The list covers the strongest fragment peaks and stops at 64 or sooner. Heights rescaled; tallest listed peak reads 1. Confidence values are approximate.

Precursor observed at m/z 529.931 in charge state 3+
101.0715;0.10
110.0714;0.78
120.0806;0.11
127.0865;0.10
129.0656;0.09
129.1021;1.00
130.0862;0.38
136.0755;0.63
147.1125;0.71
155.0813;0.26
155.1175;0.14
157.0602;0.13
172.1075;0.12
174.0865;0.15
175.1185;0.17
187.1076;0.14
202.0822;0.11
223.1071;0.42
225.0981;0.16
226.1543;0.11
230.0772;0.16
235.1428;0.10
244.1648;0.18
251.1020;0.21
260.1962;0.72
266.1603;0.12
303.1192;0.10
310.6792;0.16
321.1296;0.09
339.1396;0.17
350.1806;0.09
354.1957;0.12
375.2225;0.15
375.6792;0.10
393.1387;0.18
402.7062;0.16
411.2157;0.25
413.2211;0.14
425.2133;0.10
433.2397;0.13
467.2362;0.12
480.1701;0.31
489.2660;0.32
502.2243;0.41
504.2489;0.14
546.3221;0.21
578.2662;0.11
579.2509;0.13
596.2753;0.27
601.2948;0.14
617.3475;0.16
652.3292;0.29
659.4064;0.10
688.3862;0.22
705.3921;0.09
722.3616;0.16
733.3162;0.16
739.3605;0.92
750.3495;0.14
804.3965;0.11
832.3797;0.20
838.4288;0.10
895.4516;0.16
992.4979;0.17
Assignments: 147.1125 -> y(1) +K, 260.1962 -> y(2) +L, 375.2225 -> y(3) +D, 489.2660 -> y(4) +N, 652.3292 -> y(5) +Y, 739.3605 -> y(6) +S, 838.4288 -> y(7) +V, 895.4516 -> y(8) +G, 992.4979 -> y(9) +P, 202.0822 -> b(2) +NS, 339.1396 -> b(3) +H, 467.2362 -> b(4) +K, 596.2753 -> b(5) +E, 750.3495 -> b(7) +PG, 375.6792 -> b(7)++, 425.2133 -> b(8)++ +V, 129.1021 -> y(1)-H2O, 130.0862 -> y(1)-NH3, 321.1296 -> b(3)-H2O, 578.2662 -> b(5)-H2O, 579.2509 -> b(5)-NH3, 174.0865 -> a(2), 722.3616 -> a(7), 127.0865 -> PG-CO internal, 155.0813 -> PG internal, 187.1076 -> VS internal, 223.1071 -> SY-CO internal, 225.0981 -> SH internal, 230.0772 -> ND internal, 251.1020 -> SY internal, 266.1603 -> HK internal, 393.1387 -> YND internal, 480.1701 -> SYND internal, 110.0714 -> imm(H), 136.0755 -> imm(Y)
Top candidate: NSHKEPGVSYNDLK
Certainty: 0.99
Monoisotopic mass: 1586.7689 Da | Cleavages seen: 12 of 13 | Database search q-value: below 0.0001 | Organism: Drosophila melanogaster

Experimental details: This one is from Drosophila melanogaster. Digestion: trypsin. Run on Q Exactive, fragmented with HCD.